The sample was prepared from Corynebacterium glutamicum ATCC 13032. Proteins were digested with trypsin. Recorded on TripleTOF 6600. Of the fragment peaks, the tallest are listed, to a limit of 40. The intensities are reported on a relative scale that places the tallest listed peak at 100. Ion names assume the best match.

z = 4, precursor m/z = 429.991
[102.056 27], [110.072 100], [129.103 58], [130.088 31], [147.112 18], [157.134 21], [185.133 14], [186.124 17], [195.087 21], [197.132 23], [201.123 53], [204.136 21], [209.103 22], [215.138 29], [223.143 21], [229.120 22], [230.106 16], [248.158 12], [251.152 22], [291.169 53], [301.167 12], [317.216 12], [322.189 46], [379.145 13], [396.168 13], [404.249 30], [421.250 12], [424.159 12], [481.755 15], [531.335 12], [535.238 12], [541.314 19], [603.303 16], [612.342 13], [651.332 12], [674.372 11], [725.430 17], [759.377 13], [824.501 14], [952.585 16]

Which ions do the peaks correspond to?
imm E = 102.056; imm H = 110.072; y1-18 = 129.103; y1-17 = 130.088; y1 = 147.112; y2-18 = 186.124; int. GH = 195.087; a2 = 201.123; y2 = 204.136; int. AH = 209.103; b2 = 229.120; int. HI = 251.152; y3 = 291.169; int. LAH = 322.189; y4 = 404.249; int. DNGH = 424.159; y5 = 541.314; y6 = 612.342; y7 = 725.430; y8 = 824.501; y9 = 952.585

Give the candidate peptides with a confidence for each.
VELDNGHKVLAHISGK
Estimated confidence: 99%

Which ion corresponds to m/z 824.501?
The annotation at m/z 824.501 is y8, which stands for the last 8 residues (VLAHISGK), charge 1+.

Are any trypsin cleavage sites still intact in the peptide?
Uncut after K8; total 1.

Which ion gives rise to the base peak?
m/z 110.072 = imm H; the immonium ion of histidine.